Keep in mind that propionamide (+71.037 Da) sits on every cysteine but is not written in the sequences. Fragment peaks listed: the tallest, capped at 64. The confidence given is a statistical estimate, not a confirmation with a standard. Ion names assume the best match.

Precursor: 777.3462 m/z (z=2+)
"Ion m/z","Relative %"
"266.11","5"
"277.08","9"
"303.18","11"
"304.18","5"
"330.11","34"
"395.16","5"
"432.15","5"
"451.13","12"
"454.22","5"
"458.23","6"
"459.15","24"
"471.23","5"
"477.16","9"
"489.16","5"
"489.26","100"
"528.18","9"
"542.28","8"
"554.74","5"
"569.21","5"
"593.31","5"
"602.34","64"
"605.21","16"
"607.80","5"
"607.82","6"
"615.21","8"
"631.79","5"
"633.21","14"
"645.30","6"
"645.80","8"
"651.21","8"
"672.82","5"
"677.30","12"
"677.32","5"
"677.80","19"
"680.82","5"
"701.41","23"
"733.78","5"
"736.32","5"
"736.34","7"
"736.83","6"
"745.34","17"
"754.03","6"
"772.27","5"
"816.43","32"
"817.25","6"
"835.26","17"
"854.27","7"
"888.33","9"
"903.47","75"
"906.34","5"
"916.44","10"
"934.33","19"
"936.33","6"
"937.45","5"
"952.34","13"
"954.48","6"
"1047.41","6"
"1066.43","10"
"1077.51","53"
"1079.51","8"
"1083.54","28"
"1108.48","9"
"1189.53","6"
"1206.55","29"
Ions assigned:
m/z 303.18: y2
m/z 489.26: y3
m/z 602.34: y4
m/z 701.41: y5
m/z 816.43: y6
m/z 903.47: y7
m/z 1077.51: y8
m/z 1206.55: y9
m/z 677.30: y10(2+)
m/z 477.16: b4
m/z 651.21: b5
m/z 952.34: b8
m/z 1189.53: y9-17
m/z 645.30: y10-64(2+)
m/z 330.11: b3-18
m/z 459.15: b4-18
m/z 633.21: b5-18
m/z 835.26: b7-18
m/z 934.33: b8-18
m/z 1047.41: b9-18
m/z 745.34: precursor-64(2+)
m/z 277.08: int(M[+15.9949]E)
m/z 451.13: int(M[+15.9949]EC)
m/z 645.80: y10-64(2+) iso1
m/z 677.80: y10(2+) iso1
Best hit: EAM[+15.9949]ECSDVIWQR, 99%
Modified residues: oxidation on M3 | Cleavages seen: 9 of 11 | Source protein: LanC-like protein 2 (LANCL2, Q9NS86) | Protein positions: 346-357 | Species: Homo sapiens | Observed mass: 1552.678 Da

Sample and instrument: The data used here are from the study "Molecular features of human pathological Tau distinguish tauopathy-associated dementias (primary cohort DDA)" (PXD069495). The specimen is from Homo sapiens. Sample conditions: material: cerebral cortex; clinical group: chronic traumatic encephalopathy; extract: sarkosyl-insoluble fraction. Protease for the digest: trypsin. Instrument used: timsTOF Pro.